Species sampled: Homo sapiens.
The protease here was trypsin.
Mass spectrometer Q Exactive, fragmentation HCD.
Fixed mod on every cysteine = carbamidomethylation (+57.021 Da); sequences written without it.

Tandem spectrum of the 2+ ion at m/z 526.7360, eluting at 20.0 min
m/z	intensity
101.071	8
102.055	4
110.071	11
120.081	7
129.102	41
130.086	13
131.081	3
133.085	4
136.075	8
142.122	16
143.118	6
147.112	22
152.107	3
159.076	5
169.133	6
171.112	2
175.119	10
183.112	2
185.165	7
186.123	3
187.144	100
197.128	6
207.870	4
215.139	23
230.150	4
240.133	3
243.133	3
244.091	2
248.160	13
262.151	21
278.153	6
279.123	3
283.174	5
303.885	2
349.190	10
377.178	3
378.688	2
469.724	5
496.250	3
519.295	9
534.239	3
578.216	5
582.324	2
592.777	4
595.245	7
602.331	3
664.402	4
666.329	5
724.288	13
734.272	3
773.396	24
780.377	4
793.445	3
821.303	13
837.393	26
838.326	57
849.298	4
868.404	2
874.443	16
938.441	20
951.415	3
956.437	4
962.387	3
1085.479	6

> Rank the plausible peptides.
1) TLNEW(+31.99)DSR (90%)

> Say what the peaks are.
| m/z | ion |
|---|---|
| 175.119 | y1 |
| 262.151 | y2 |
| 377.178 | y3 |
| 595.245 | y4 |
| 724.288 | y5 |
| 838.326 | y6 |
| 951.415 | y7 |
| 215.139 | b2 |
| 578.216 | y4-NH3 |
| 821.303 | y6-NH3 |
| 197.128 | b2-H2O |
| 187.144 | a2 |
| 244.091 | internal-NE |
| 102.055 | immonium E |